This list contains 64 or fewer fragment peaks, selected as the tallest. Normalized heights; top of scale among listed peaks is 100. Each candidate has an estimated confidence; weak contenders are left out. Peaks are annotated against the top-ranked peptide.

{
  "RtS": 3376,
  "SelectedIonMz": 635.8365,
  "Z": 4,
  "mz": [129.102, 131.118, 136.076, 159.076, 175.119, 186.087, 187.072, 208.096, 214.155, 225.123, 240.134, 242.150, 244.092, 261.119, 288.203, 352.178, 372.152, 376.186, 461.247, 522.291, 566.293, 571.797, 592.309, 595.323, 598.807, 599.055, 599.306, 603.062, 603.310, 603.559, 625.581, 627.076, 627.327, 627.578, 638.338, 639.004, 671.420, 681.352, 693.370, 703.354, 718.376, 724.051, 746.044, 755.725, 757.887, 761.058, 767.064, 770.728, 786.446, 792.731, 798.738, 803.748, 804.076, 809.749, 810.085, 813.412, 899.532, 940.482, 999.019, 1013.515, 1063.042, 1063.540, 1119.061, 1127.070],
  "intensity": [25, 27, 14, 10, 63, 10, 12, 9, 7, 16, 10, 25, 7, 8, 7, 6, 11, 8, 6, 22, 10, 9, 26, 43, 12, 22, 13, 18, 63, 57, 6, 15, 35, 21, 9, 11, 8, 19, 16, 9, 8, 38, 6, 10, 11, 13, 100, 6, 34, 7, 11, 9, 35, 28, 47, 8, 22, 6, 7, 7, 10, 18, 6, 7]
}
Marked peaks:
ion	m/z
y1 +R	175.119
y4 +YID	566.293
y5 +H	703.354
y5++	352.178
y8++ +RLA	522.291
y11++ +LND	693.370
y12++ +E	757.887
y14+++ +LR	595.323
y15+++ +E	638.338
y16+++ +E	681.352
y17+++ +K	724.051
y18+++ +E	767.064
y19+++ +Q	809.749
b2 +LQ	242.150
b2-NH3	225.123
a2	214.155
imm. Y	136.076
y19+++ isotope	810.085
Assignment: LQEKEELRELNDRLAHYIDR (0.99)
PTMs: none; Chemical formula: C109H178N34O36; Theoretical neutral mass: 2539.3143 Da; Precursor error: +1.0 ppm; Matched intensity: 41%; Source protein: Lamin-B2 (LMNB2, Q03252); Protein positions: 44-63; Species: Homo sapiens

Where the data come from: The biological material was derived from Homo sapiens. Experimental condition: clinical group: histologically normal; time: fetal; material: ovary; extract: basic reversed-phase peptide fractionation; method: basic reversed-phase fractionation, LTQ Orbitrap Elite; fraction: 12. The peptides come from proteins digested with trypsin. For these spectra the fragmentation method was HCD.